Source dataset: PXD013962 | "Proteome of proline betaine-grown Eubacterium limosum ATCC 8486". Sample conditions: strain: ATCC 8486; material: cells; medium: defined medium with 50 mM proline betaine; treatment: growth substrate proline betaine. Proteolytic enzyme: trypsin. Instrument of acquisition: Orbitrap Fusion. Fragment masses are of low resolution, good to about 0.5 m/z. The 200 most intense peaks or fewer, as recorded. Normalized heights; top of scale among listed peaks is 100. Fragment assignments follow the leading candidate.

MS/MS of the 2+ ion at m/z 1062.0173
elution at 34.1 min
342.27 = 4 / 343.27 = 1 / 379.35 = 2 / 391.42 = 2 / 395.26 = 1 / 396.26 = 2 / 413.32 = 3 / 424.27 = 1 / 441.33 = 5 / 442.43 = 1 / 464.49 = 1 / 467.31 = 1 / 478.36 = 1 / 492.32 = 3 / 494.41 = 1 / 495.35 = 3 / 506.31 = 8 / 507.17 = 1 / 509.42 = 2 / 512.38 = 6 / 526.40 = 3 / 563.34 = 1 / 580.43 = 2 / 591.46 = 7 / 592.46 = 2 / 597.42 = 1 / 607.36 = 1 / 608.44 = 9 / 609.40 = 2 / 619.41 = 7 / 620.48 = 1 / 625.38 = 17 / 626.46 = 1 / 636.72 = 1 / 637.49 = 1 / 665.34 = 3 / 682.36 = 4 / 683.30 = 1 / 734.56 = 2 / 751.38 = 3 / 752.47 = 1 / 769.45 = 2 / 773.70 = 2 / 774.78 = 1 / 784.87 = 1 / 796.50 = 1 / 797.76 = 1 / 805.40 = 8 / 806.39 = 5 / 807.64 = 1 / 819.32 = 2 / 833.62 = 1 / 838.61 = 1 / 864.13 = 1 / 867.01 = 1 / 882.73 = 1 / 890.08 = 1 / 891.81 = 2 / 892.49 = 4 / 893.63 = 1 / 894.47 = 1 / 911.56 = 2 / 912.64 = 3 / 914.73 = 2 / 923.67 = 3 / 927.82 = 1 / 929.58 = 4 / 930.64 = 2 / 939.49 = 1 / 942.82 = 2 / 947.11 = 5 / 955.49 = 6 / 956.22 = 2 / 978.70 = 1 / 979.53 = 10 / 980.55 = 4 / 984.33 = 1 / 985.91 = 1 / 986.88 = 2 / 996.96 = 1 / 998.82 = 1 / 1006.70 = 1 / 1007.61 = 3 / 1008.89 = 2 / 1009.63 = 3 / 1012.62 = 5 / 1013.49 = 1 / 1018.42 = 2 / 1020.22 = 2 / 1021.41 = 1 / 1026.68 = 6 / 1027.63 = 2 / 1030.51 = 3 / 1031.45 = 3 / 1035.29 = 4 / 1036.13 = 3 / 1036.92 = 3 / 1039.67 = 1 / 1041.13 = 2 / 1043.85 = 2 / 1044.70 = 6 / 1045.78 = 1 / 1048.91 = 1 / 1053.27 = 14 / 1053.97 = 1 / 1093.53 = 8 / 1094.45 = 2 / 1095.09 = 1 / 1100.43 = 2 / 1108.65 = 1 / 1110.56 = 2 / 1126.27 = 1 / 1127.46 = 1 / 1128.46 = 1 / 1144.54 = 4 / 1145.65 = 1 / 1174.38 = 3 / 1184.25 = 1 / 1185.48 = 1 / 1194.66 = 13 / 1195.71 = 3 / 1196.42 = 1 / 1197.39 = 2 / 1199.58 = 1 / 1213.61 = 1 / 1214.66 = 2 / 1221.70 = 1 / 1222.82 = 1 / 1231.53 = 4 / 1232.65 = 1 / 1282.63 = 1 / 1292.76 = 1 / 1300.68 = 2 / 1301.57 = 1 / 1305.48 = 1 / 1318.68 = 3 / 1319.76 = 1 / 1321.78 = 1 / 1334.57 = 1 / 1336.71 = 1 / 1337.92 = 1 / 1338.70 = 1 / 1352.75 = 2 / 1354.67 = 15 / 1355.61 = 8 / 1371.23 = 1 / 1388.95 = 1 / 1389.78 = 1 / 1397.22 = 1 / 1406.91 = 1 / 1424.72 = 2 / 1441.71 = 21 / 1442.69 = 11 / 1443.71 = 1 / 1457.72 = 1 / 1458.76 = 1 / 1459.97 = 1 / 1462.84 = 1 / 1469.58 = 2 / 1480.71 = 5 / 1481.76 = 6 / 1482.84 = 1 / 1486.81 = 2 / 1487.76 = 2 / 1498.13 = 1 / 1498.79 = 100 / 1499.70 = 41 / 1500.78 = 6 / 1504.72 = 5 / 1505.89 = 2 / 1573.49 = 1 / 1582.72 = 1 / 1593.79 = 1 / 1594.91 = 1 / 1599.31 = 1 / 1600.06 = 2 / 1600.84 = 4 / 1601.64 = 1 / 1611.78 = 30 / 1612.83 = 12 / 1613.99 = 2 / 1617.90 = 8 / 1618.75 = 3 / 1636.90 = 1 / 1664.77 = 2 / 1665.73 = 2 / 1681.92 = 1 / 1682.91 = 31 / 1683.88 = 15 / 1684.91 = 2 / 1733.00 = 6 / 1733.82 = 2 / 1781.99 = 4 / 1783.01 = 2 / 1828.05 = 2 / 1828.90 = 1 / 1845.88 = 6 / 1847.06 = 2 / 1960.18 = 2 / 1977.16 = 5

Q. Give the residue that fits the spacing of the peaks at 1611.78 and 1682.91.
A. The step is 71.13; alanine (A) has residue mass 71.04 and matches it.

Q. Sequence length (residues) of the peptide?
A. Its length is 19 residues.

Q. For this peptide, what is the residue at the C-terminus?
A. That is lysine (K).

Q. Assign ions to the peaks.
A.
- 342.27: b3
- 413.32: a4
- 441.33: b4
- 442.43: b4 M+1
- 495.35: b5-NH3
- 506.31: y4
- 507.17: y4 M+1
- 512.38: b5
- 608.44: b6-NH3
- 609.40: b6-NH3 M+1
- 619.41: y5
- 620.48: y5 M+1
- 625.38: b6
- 626.46: b6 M+1
- 665.34: b7-NH3
- 682.36: b7
- 683.30: b7 M+1
- 751.38: b8-H2O
- 769.45: b8
- 805.40: y6
- 892.49: y7
- 893.63: y7 M+1
- 929.58: b9
- 930.64: b9 M+1
- 955.49: y17++
- 979.53: y8
- 980.55: y8 M+1
- 1030.51: b10
- 1031.45: b10 M+1
- 1053.27: parent-H2O++
- 1093.53: y9
- 1094.45: y9 M+1
- 1144.54: b11
- 1145.65: b11 M+1
- 1194.66: y10
- 1195.71: y10 M+1
- 1231.53: b12
- 1232.65: b12 M+1
- 1300.68: b13-H2O
- 1301.57: b13-H2O M+1
- 1318.68: b13
- 1319.76: b13 M+1
- 1354.67: y11
- 1355.61: y11 M+1
- 1441.71: y12
- 1442.69: y12 M+1
- 1480.71: y13-H2O
- 1481.76: y13-NH3
- 1482.84: y13-NH3 M+1
- 1486.81: b14-H2O
- 1487.76: b14-NH3
- 1498.79: y13
- 1499.70: y13 M+1
- 1504.72: b14
- 1505.89: b14 M+1
- 1600.84: b15-NH3
- 1611.78: y14
- 1612.83: y14 M+1
- 1617.90: b15
- 1618.75: b15 M+1
- 1664.77: y15-H2O
- 1665.73: y15-H2O M+1
- 1682.91: y15
- 1683.88: y15 M+1
- 1733.00: b16
- 1733.82: b16 M+1
- 1781.99: y16
- 1783.01: y16 M+1
- 1845.88: b17
- 1847.06: b17 M+1

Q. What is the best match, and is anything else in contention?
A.
1. VNQVAIGSC(cam)TNSSWLDLMK (confidence 99%)

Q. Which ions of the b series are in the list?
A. b3, b4, b5, b6, b7, b8, b9, b10, b11, b12, b13, b14, b15, b16 and b17.

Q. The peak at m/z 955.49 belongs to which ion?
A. m/z 955.49 is y17++: the last 17 residues (QVAIGSCTNSSWLDLMK), charge 2+.

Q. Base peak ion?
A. The signal at m/z 1498.79 corresponds to y13, namely the last 13 residues (GSCTNSSWLDLMK), charge 1+.

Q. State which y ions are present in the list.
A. y4, y5, y6, y7, y8, y9, y10, y11, y12, y13, y14, y15, y16 and y17.